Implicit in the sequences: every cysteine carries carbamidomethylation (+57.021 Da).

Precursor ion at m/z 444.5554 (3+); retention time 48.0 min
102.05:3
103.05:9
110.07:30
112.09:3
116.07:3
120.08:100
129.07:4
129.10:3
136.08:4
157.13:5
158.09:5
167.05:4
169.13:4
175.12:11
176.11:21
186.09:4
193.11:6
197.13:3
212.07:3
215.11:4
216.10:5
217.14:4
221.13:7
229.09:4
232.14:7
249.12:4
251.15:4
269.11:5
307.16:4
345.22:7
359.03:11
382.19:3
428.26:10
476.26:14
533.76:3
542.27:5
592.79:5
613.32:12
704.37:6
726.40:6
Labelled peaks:
- y1 +R, 175.12
- y2 +G, 232.14
- y3 +I, 345.22
- y4 +M, 476.26
- y5 +H, 613.32
- y5^2+, 307.16
- y6 +L, 726.40
- y9^2+ +NNE, 542.27
- y10^2+ +T, 592.79
- b2 +FT, 249.12
- y1-NH3, 158.09
- y2-NH3, 215.11
- y9-NH3^2+, 533.76
- a2, 221.13
- internal-TN, 216.10
- internal-NN, 229.09
- internal-LH, 251.15
- internal-HM, 269.11
- internal-LHM, 382.19
- immonium E, 102.05
- immonium H, 110.07
- immonium R-NH3, 112.09
- immonium F, 120.08
Suggested sequence: FTNNELHMIGR
Match confidence: 99%
PTMs: none; Molecular formula: C57H90N18O17S; Calculated monoisotopic mass: 1330.6452 Da; Precursor mass error: -0.6 ppm; Explained intensity: 71%; Bond coverage: 8 of 10; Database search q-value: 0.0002; Protein match: Bm8921 (Bm8921, A0A0J9XNK3); Location: 209-219; Taxon: Brugia malayi; Order not fixed by the main ion series: N3-E5

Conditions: Sample organism: Brugia malayi. Sample conditions: material: microfilariae; time: microfilariae; treatment: PNGase F deglycosylation in 18O water; extract: total tryptic peptides (no enrichment). Proteolysis: trypsin. MS2 spectra: HCD, acquired on Q Exactive.